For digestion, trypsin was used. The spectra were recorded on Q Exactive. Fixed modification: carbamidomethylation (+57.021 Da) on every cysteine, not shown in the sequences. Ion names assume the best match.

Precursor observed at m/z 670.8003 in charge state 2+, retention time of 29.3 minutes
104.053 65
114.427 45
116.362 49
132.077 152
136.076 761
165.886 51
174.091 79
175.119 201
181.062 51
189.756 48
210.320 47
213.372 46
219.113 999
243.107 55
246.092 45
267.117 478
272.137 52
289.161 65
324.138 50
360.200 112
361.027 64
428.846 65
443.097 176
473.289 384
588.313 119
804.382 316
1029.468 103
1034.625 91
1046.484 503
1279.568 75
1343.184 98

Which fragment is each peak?
175.12: y(1), 289.16: y(2), 360.20: y(3), 473.29: y(4), 588.31: y(5), 804.38: y(7), 1046.48: y(9), 272.14: y(2)-NH3, 1029.47: y(9)-NH3, 267.12: a(2), 243.11: NQ internal, 246.09: MN internal, 104.05: Imm-M, 136.08: Imm-Y

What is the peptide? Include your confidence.
YMNQSEDIANR [high, 99%]

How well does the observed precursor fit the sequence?
Theoretical m/z = 670.7986, thus error = +2.5 ppm.

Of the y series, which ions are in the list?
y1, y2, y3, y4, y5, y7 and y9.

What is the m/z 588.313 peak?
The m/z 588.313 peak is y(5), meaning the last 5 residues (DIANR), charge 1+.